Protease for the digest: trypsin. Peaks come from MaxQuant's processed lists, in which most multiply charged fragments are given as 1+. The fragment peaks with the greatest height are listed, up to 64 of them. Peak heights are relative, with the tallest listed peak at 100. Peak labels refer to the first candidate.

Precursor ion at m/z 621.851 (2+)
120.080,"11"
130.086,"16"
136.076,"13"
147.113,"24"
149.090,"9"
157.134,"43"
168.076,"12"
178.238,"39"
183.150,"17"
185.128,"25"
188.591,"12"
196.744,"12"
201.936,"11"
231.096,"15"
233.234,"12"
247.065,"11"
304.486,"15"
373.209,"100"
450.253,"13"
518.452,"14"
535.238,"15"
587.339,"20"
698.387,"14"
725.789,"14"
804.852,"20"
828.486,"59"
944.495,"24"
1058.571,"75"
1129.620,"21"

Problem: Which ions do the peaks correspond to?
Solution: y1 147.11 | y3 373.21 | y5 587.34 | y7 828.49 | y9 1058.57 | y10 1129.62 | b2 185.13 | y1-NH3 130.09 | a2 157.13 | internal TE 231.10

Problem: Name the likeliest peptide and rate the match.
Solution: LATELQTLPEK (0.99)

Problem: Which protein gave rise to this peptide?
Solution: Intraflagellar transport protein 74 homolog (LOC113501819, A0A7E5WFG9, Trichoplusia ni), residues 468 to 478.

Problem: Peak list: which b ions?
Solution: b2.